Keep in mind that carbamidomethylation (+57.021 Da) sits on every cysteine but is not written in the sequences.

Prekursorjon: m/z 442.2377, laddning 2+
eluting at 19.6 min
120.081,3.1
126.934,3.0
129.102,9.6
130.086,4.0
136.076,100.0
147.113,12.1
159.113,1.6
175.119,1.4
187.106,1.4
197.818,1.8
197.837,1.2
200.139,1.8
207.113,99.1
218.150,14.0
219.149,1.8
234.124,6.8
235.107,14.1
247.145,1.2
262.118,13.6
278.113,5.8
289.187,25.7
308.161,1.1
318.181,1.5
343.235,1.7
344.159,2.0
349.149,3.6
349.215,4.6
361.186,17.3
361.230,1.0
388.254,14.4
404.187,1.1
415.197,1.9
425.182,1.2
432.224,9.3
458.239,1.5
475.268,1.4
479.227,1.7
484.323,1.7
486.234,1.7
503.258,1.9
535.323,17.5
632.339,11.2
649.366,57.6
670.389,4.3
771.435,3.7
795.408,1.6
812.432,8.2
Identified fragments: 147.113 -> y1 +K, 218.150 -> y2 +A, 289.187 -> y3 +A, 388.254 -> y4 +V, 535.323 -> y5 +F, 649.366 -> y6 +N, 812.432 -> y7 +Y, 235.107 -> b2 +AY, 349.149 -> b3 +N, 129.102 -> y1-H2O, 130.086 -> y1-NH3, 200.139 -> y2-H2O, 632.339 -> y6-NH3, 795.408 -> y7-NH3, 207.113 -> a2, 219.149 -> FV-CO internal, 234.124 -> NF-CO internal, 247.145 -> FV internal, 262.118 -> NF internal, 278.113 -> YN internal, 318.181 -> FVA internal, 361.186 -> NFV internal, 425.182 -> YNF internal, 432.224 -> NFVA internal, 120.081 -> immonium F, 136.076 -> immonium Y
Shortlist:
- AYNFVAAK | secure, 99%
PTMs: none
Calculated monoisotopic mass: 882.4600 Da
Precursor error: +1.0 ppm
Intensity explained: 92%
Bond coverage: 7 of 7
Precursor neutral mass: 882.461 Da

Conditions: The sample was digested using trypsin. Fragmentation was carried out by HCD.